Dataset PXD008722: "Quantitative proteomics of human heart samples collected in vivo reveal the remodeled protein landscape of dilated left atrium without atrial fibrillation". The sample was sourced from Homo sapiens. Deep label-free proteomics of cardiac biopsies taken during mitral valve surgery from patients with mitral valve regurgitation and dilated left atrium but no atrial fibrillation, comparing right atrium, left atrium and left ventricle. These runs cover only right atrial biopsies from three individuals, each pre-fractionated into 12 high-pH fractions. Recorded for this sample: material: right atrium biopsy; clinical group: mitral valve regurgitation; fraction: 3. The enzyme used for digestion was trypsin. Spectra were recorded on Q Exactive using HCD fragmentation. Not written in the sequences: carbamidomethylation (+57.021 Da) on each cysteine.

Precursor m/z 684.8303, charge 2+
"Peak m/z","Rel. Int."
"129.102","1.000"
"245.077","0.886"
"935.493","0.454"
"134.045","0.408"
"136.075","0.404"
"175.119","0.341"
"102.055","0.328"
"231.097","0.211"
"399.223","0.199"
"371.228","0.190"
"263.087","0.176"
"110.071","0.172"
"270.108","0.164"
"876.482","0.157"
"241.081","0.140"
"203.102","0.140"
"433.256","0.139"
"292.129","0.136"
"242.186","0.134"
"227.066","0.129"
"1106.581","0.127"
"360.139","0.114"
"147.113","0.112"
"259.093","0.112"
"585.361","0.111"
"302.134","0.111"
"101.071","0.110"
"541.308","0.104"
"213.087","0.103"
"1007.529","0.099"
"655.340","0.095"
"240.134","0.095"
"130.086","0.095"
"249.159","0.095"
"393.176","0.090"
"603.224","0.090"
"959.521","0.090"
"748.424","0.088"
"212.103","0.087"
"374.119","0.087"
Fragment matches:
y1: 134.045
y2: 263.087
b2: 242.186
b3: 371.228
b5: 585.361
b6: 748.424
b7: 876.482
b9: 1106.581
y2-H2O: 245.077
y3-H2O: 374.119
y5-H2O: 603.224
b8-H2O: 959.521
int TEE: 360.139
int TYQ: 393.176
imm Q: 101.071
imm E: 102.055
imm Y: 136.075
Candidate: IKELTYQTEED
Estimated confidence: 0.99
Modified residues: none
Chemical formula: C59H93N13O24
Precursor error: +0.3 ppm
Matched intensity: 45%
Bonds covered: 7 of 10
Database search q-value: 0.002